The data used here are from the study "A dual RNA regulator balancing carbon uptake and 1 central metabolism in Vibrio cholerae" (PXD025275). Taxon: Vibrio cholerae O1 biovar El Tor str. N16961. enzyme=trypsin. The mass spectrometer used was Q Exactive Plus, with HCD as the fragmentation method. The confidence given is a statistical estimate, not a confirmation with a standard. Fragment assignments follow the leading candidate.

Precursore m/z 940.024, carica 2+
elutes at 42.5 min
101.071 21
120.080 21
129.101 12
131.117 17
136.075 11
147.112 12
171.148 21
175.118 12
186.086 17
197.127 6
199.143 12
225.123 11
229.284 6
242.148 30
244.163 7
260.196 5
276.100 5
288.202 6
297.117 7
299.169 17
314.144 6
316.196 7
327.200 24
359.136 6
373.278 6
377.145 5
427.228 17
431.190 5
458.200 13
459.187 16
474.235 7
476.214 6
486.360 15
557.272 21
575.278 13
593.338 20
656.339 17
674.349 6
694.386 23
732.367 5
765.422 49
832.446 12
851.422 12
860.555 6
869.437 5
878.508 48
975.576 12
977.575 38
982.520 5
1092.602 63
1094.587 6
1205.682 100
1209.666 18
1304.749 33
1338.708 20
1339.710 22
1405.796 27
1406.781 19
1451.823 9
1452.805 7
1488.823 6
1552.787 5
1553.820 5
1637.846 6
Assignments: y11 (1205.682), y10 (1092.602), y7 (765.422), y8 (878.508), y9 (977.575), y12 (1304.749), y13 (1405.796), b3 (327.200), y6 (694.386), Imm-Q (101.071), Imm-F (120.080), a2 (171.148), b5-H2O (557.272), y5 (593.338), b6-H2O (656.339), b5 (575.278), y1 (175.118), b2 (199.143), y15-NH3++ (832.446), b4 (474.235), QM[Oxidation]T-H2O internal (359.136), y2 (288.202), VQM[Oxidation]T internal (476.214), b6 (674.349), QM[Oxidation] internal (276.100), QM[Oxidation]T internal (377.145)
Match: VVQM[Oxidation]TVIDVLATGFTLR (0.99)
PTMs: oxidation on M4; Monoisotopic mass: 1878.0285 Da; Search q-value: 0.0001; Protein: HTH-type transcriptional regulator HexR (VC_1148, Q9KSV8); Position in protein: 241-257; Observed mass: 1878.033 Da; Order taken from the database: G13-T15